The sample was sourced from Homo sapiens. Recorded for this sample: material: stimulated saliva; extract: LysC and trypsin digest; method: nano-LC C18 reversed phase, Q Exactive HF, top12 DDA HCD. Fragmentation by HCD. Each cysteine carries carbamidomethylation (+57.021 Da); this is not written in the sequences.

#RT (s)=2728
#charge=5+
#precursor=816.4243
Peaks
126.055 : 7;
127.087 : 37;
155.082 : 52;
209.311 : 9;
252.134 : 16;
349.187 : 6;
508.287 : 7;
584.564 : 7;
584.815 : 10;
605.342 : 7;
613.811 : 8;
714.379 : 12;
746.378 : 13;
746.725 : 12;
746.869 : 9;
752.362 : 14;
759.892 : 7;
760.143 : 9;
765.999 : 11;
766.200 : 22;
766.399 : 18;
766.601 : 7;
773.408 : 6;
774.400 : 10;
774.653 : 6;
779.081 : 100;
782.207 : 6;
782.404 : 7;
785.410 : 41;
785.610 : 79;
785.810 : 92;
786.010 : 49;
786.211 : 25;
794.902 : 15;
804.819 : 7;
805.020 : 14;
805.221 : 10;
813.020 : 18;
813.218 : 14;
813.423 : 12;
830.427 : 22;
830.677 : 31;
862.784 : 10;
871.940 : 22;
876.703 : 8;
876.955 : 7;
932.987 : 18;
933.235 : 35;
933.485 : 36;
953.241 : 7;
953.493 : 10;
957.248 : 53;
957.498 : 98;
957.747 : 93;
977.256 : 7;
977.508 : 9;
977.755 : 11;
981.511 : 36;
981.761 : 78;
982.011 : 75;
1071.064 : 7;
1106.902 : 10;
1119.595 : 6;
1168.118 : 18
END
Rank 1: GPPPPQGKPQGPPQQGGHPPPPQGRPQGPPQQGGHPRPPR picked at isotope +1 - 50%
Precursor neutral mass: 4077.085 Da (M+1 peak)
Identified fragments: 1071.06: y20²⁺, 714.38: y20³⁺, 1119.60: y21²⁺ +P, 746.73: y21³⁺, 1168.12: y22²⁺ +P, 779.08: y22³⁺, 862.78: y25³⁺ +GGH, 766.00: y37⁵⁺, 785.41: y38⁵⁺ +P, 804.82: y39⁵⁺ +P, 155.08: b2 +GP, 252.13: b3 +P, 349.19: b4 +P, 871.94: b18²⁺, 1106.90: b34³⁺, 794.90: b17-NH3²⁺, 127.09: a2, 508.29: int. PPQGK, 605.34: int. PPPQGK, 766.20: y37⁵⁺ isotope, 766.40: y37⁵⁺ 2nd isotope, 766.60: y37⁵⁺ 3rd isotope, 785.61: y38⁵⁺ isotope, 785.81: y38⁵⁺ 2nd isotope, 786.01: y38⁵⁺ 3rd isotope, 805.02: y39⁵⁺ isotope, 805.22: y39⁵⁺ 2nd isotope